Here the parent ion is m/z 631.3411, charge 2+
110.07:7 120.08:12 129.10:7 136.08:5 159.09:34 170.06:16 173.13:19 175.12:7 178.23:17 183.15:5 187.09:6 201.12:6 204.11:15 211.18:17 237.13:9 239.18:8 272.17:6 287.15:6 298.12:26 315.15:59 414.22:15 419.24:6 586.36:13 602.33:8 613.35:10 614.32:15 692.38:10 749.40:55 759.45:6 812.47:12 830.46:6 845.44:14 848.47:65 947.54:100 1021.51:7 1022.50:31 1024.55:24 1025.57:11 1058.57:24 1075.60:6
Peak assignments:
175.12,y1 +R
419.24,y3 +IM
692.38,y6 +SSV
749.40,y7 +G
848.47,y8 +V
947.54,y9 +V
1075.60,y10 +Q
315.15,b2 +WQ
414.22,b3 +V
830.46,y8-18
1058.57,y10-17
298.12,b2-17
287.15,a2
159.09,imm. W
Best match: WQVVGSSVIMR
Assignment confidence: very strong, 99%
Modified residues: none
Chemical formula: C56H92N16O15S
Calculated mass: 1260.6649 Da
Mass error: +2.2 ppm
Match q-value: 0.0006
Source protein: Galectin-3-binding protein (Lgals3bp, Q07797)
Residues: 186-196
Taxon: Mus musculus
Termini: one end was not made by the enzyme

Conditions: The sample analysed here came from Mus musculus. Recorded for this sample: strain: MIN6; material: small extracellular vesicles from beta cells; treatment: pro-inflammatory cytokines. The digest was prepared with trypsin. Instrument and fragmentation method: Orbitrap Fusion Lumos, HCD.